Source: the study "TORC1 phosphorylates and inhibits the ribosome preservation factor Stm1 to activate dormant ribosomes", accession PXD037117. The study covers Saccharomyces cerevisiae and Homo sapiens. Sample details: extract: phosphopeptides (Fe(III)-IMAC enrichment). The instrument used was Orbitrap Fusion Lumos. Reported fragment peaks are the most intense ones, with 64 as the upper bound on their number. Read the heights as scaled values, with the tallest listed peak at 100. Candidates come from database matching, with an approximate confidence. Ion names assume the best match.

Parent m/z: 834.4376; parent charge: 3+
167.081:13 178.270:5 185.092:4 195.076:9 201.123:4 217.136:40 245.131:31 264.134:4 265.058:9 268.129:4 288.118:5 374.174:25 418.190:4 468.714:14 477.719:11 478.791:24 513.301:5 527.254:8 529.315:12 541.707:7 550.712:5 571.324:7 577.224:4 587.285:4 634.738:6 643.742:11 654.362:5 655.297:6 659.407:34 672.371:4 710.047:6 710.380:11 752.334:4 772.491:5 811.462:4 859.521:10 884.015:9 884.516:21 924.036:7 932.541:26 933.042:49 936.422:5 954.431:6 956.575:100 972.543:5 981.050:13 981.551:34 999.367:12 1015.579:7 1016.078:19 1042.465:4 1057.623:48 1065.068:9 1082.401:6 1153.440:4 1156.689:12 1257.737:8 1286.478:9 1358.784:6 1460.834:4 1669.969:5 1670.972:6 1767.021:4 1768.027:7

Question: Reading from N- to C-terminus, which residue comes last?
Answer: Lysine, symbol K.

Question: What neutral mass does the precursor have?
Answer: Evaluating 3 × (m/z − 1.00728) gives 2500.291 Da.

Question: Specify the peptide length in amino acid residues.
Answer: The peptide has 23 residues.

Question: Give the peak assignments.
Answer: 956.58 -> y9; 933.04 -> y18 2+ 13C; 1057.62 -> y10; 217.14 -> a2; 659.41 -> y6; 245.13 -> b2; 932.54 -> y18 2+; 374.17 -> b3; 478.79 -> y9 2+; 167.08 -> internal PS-H2O; 529.32 -> y10 2+; 1156.69 -> y11; 710.38 -> y20 3+ 13C; 859.52 -> y8; 884.02 -> y17 2+; 265.06 -> internal PS(+79.97); 1257.74 -> y12; 1768.03 -> y17 13C; 1015.58 -> y20-H3PO4 2+; 924.04 -> y18-NH3 2+; 1670.97 -> y16 13C; 1358.78 -> y13; 710.05 -> y20 3+; 772.49 -> y7; 1669.97 -> y16; 513.30 -> internal PSSLK; 1767.02 -> y17; 201.12 -> internal TV; 185.09 -> internal PS; 1042.47 -> b9

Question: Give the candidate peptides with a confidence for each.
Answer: MLEPS(+79.97)PPPLTTTVTPSLPSSLKK
Confidence: near certain